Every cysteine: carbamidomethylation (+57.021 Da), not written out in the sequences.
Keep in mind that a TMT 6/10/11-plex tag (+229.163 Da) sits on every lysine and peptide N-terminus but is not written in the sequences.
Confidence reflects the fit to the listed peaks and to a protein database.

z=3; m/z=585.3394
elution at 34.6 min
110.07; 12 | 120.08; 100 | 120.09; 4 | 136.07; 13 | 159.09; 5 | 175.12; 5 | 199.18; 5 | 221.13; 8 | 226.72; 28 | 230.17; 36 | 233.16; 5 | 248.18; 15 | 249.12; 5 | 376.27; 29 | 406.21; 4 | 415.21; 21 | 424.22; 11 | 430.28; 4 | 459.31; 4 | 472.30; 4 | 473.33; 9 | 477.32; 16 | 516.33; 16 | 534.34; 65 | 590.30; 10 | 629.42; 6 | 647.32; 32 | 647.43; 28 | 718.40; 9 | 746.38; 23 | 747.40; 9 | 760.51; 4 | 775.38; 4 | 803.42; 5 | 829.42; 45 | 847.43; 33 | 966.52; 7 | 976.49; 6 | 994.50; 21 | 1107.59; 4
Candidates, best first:
#1 SEGSGVTFLLGTK (high, 99%)
Modifications: only the fixed ones
Molecular formula: C73[13C]8H134N16[15N]2O24
Bonds covered: 9 of 12
Residues the ladder does not order: S1-S4
Marked peaks:
110.07; 12 [?] | 120.08; 100 [imm. F] | 120.09; 4 [?] | 136.07; 13 [?] | 159.09; 5 [?] | 175.12; 5 [?] | 199.18; 5 [?] | 221.13; 8 [internal-TF-28] | 226.72; 28 [?] | 230.17; 36 [whole tag] | 233.16; 5 [?] | 248.18; 15 [?] | 249.12; 5 [internal-TF] | 376.27; 29 [y(1)] | 406.21; 4 [?] | 415.21; 21 [?] | 424.22; 11 [?] | 430.28; 4 [?] | 459.31; 4 [y(2)-18] | 472.30; 4 [?] | 473.33; 9 [?] | 477.32; 16 [y(2)] | 516.33; 16 [y(3)-18] | 534.34; 65 [y(3)] | 590.30; 10 [b(4)] | 629.42; 6 [y(4)-18] | 647.32; 32 [b(5)] | 647.43; 28 [y(4)] | 718.40; 9 [a(6)] | 746.38; 23 [b(6)] | 747.40; 9 [b(6) isotope] | 760.51; 4 [y(5)] | 775.38; 4 [?] | 803.42; 5 [?] | 829.42; 45 [b(7)-18] | 847.43; 33 [b(7)] | 966.52; 7 [?] | 976.49; 6 [b(8)-18] | 994.50; 21 [b(8)] | 1107.59; 4 [b(9)]

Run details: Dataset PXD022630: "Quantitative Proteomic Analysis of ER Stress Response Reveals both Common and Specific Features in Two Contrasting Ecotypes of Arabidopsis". The material is from Arabidopsis thaliana. Proteolysis was carried out with trypsin. Measured on Q Exactive (HCD).